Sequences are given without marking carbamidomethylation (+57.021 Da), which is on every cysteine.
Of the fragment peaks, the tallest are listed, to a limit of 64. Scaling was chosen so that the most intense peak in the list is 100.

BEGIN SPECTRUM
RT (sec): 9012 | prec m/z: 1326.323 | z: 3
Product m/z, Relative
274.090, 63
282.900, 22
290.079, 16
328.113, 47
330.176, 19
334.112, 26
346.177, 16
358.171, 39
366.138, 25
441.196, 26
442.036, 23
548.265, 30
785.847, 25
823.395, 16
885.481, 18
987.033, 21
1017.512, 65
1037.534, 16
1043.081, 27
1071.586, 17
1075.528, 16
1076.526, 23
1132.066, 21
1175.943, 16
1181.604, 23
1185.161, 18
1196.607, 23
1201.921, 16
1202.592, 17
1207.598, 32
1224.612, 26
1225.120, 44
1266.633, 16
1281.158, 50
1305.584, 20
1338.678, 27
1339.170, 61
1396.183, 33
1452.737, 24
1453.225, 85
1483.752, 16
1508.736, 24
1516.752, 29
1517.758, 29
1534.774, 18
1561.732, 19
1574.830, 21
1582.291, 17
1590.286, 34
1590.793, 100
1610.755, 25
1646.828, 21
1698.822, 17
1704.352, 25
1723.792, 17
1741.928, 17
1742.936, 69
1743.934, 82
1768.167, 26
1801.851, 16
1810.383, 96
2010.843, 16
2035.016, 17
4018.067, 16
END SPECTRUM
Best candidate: NSGVPDDIFQLDDLSVLDLSYNQLSEIPRDLENSR (prob. 0.90)
Modified residues: none
Theoretical neutral mass: 3975.9338 Da
Intensity explained: 40%
Bond coverage: 11 of 34
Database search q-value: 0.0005
Protein's organism: Sparus aurata
Order taken from the database: N1-V4, P5-D6, S15-D18, L19-R35
Ions assigned: y17(2+) 1017.51, y21(2+) 1224.61, y22(2+) 1281.16, y23(2+) 1338.68, y24(2+) 1396.18, y25(2+) 1452.74, y26(2+) 1516.75, y27(2+) 1590.29, y28(2+) 1646.83, y29(2+) 1704.35, y31(2+) 1810.38, b4 358.17, a4 330.18, int. PDD 328.11, int. PDDI 441.20, y21(2+) 13C 1225.12, y23(2+) 13C 1339.17, y27(2+) 13C 1590.79

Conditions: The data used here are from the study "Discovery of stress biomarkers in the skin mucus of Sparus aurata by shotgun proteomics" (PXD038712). Taxon: Sparus aurata. Experimental condition: material: skin mucus; treatment: hypoxia. Protease: trypsin. The instrument was Q Exactive.